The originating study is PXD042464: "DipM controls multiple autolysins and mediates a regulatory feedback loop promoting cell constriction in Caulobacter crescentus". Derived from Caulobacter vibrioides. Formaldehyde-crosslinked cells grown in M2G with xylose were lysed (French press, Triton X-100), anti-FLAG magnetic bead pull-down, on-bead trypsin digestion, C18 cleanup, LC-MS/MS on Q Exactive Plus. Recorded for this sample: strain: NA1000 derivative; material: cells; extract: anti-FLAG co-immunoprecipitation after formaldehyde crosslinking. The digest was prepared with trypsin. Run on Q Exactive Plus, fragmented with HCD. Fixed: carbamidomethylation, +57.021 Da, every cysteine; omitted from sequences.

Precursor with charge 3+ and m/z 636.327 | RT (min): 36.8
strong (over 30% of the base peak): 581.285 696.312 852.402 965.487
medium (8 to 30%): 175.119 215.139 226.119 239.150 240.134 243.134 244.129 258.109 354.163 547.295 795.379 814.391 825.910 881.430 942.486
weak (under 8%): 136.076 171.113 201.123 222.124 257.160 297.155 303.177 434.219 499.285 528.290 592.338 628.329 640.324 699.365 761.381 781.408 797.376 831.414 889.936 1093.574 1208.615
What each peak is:
852.402: y7
965.487: y8
581.285: y4
696.312: y5
175.119: y1
814.391: b7
881.430: y15-NH3^2
795.379: y6
243.134: int. EL
240.134: b2-NH3
215.139: int. EL-CO
244.129: int. DK
825.910: y14^2
547.295: y9^2
239.150: b2-H2O
942.486: b8
258.109: int. QE
257.160: b2
699.365: b6
628.329: b5
434.219: y3
1208.615: y10
528.290: b9^2
499.285: b4
889.936: y15^2
303.177: y2
1093.574: y9
761.381: y13^2
640.324: y11^2
171.113: int. LG
Rank 1: KQELEADKLGVDFMQR, confident
Theoretical neutral mass: 1905.9618 Da; Share of listed intensity explained: 87%; Bond coverage: 15 of 15; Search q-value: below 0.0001; Organism: Caulobacter vibrioides